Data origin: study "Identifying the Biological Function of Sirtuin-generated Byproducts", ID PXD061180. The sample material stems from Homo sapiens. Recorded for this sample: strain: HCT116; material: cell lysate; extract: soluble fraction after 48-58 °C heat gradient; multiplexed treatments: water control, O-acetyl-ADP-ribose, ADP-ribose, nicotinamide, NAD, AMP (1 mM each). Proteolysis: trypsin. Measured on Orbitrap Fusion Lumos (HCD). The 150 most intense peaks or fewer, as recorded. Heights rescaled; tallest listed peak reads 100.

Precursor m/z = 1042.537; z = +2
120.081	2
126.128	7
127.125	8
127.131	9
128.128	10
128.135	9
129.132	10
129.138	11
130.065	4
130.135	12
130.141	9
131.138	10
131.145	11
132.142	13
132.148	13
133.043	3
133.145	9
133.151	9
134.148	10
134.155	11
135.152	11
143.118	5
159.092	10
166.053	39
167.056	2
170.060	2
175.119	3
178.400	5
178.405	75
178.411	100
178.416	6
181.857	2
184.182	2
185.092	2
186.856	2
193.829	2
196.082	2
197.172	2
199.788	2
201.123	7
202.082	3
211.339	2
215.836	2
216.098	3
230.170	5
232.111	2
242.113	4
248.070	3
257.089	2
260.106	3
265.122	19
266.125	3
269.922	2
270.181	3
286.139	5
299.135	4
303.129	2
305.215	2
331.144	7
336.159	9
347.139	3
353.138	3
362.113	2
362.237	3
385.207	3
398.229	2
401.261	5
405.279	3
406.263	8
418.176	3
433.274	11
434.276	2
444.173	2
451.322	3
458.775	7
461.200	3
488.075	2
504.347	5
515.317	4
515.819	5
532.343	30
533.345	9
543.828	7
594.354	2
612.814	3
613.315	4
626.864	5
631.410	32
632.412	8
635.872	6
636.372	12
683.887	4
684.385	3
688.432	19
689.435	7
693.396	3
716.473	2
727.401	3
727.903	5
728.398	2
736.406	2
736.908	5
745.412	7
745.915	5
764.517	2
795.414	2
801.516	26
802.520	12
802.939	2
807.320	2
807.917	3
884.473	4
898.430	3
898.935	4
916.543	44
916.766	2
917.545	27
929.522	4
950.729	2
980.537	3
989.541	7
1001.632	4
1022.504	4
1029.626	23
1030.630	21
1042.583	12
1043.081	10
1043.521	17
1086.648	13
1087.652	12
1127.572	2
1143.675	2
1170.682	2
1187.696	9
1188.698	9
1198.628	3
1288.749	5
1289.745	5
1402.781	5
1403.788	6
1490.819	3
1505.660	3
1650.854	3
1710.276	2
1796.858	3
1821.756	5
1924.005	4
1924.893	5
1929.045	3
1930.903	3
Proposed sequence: [+304.2071]-GAVVGIDLGTTNSC[+57.0215]VAVM[+15.9949]
Certainty: near certain, 99%
Intensity explained: 56% | Bonds covered: 15 of 17 | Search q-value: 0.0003 | Protein: Stress-70 protein, mitochondrial (HSPA9, P38646) | Peptide ends: one end was not made by the enzyme | Order taken from the database: S13-V15
Interpreted peaks: 126.128 -> reporter | 127.125 -> reporter | 127.131 -> reporter | 128.128 -> reporter | 128.135 -> reporter | 129.132 -> reporter | 129.138 -> reporter | 130.135 -> reporter | 130.141 -> reporter | 131.138 -> reporter | 131.145 -> reporter | 132.142 -> reporter | 132.148 -> reporter | 133.043 -> imm C(cam) | 133.145 -> reporter | 133.151 -> reporter | 134.148 -> reporter | 134.155 -> reporter | 135.152 -> reporter | 166.053 -> y(1) | 167.056 -> y(1) isotope | 201.123 -> y(2)-CH4SO | 265.122 -> y(2) | 266.125 -> y(2) isotope | 270.181 -> int(AVV) | 286.139 -> int(GID) | 303.129 -> int(TNS) | 305.215 -> intact tag | 331.144 -> int(C[+57.0215]VA) | 336.159 -> y(3) | 347.139 -> int(SC[+57.0215]V) | 362.113 -> int(NSC[+57.0215]) | 362.237 -> b(1) | 385.207 -> int(VGID) | 405.279 -> a(2) | 418.176 -> int(SC[+57.0215]VA) | 433.274 -> b(2) | 434.276 -> b(2) isotope | 504.347 -> a(3) | 532.343 -> b(3) | 533.345 -> b(3) isotope | 631.410 -> b(4) | 632.412 -> b(4) isotope | 688.432 -> b(5) | 689.435 -> b(5) isotope | 801.516 -> b(6) | 802.520 -> b(6) isotope | 916.543 -> b(7) | 917.545 -> b(7) isotope | 1001.632 -> a(8) | 1029.626 -> b(8) | 1030.630 -> b(8) isotope | 1086.648 -> b(9) | 1087.652 -> b(9) isotope | 1187.696 -> b(10) | 1188.698 -> b(10) isotope | 1288.749 -> b(11) | 1289.745 -> b(11) isotope | 1402.781 -> b(12) | 1403.788 -> b(12) isotope